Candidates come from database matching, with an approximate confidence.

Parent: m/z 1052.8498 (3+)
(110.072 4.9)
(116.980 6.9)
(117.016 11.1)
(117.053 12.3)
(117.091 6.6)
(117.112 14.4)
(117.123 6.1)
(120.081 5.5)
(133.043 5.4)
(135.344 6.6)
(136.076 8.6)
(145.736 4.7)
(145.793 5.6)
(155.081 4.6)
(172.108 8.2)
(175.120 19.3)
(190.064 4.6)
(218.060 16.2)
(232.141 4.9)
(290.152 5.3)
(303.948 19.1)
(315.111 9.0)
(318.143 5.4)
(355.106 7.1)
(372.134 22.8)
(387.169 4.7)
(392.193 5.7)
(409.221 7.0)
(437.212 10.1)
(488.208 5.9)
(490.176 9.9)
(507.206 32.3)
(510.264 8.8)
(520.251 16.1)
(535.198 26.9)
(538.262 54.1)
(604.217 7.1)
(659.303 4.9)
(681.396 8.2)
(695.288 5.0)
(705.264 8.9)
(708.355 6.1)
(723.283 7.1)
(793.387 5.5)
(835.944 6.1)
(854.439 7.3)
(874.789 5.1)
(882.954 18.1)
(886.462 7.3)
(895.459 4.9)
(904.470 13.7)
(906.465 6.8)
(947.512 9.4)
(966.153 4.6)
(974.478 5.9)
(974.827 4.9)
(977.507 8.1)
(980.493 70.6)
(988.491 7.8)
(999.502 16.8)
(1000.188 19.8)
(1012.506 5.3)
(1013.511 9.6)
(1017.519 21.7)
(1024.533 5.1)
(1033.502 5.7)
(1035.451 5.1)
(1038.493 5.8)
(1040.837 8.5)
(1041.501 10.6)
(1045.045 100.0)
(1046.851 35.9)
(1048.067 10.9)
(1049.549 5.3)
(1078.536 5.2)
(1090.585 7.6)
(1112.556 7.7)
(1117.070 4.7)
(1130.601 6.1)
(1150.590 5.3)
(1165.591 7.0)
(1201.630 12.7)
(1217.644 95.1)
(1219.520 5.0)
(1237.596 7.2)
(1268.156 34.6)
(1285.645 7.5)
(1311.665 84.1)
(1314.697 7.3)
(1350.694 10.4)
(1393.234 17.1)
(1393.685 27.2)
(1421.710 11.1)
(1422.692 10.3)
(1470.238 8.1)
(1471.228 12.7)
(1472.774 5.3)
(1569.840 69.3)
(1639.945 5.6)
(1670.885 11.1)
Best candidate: C[Carbamidomethyl]GPGYSTPLEAMKGPREEIVYLPC[Carbamidomethyl]IYR - probable, 90%
Modifications: carbamidomethylation on C1 and carbamidomethylation on C24
Monoisotopic mass: 3155.5242 Da
Error: +1.1 ppm
Explained intensity: 42%
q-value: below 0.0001
Protein's organism: Mus musculus
Neutral mass: 3155.528 Da
Peak labels: 133.043 is a1, 136.076 is imm(Y), 175.120 is y1, 190.064 is a2, 218.060 is b2, 315.111 is b3, 318.143 is int. PGY, 372.134 is b4, 507.206 is a5, 535.198 is b5, 604.217 is b6-H2O, 705.264 is b7-H2O, 708.355 is y5, 723.283 is b7, 854.439 is y13++, 882.954 is y14++, 980.493 is y25+++, 999.502 is y26+++, 1046.851 is prec-H2O+++, 1112.556 is y18++, 1217.644 is y20++, 1268.156 is y21++, 1311.665 is y22++, 1393.234 is y23++, 1421.710 is y24++, 1470.238 is y25++

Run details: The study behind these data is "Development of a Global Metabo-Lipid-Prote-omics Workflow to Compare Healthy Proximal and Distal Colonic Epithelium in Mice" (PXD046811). Organism(s): Mus musculus. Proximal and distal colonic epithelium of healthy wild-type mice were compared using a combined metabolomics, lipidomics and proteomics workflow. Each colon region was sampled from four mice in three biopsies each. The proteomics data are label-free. Sample conditions: genotype: wild type; health: healthy. Proteins were proteolysed with trypsin. For these measurements the instrument was Q Exactive HF-X and fragmentation was done by HCD.